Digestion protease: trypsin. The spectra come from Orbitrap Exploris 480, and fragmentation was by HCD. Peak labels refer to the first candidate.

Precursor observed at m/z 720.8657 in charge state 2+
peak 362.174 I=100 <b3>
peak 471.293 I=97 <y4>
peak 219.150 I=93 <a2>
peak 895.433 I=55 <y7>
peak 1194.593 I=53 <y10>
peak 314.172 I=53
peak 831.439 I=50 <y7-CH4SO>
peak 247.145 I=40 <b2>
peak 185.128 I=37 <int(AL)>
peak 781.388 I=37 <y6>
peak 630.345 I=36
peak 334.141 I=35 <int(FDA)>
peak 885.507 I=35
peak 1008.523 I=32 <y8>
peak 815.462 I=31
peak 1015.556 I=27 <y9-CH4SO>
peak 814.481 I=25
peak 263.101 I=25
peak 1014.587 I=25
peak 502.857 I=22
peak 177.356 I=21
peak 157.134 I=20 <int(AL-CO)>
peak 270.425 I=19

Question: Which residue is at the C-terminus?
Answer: K, lysine.

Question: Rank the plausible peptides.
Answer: VFDALNYM(ox)PNLK
Chance of being right: 0.99

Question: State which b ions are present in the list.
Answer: b2 and b3.

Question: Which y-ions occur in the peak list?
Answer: y4, y6, y7, y8 and y10.

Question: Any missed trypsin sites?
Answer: Missed cleavages: none.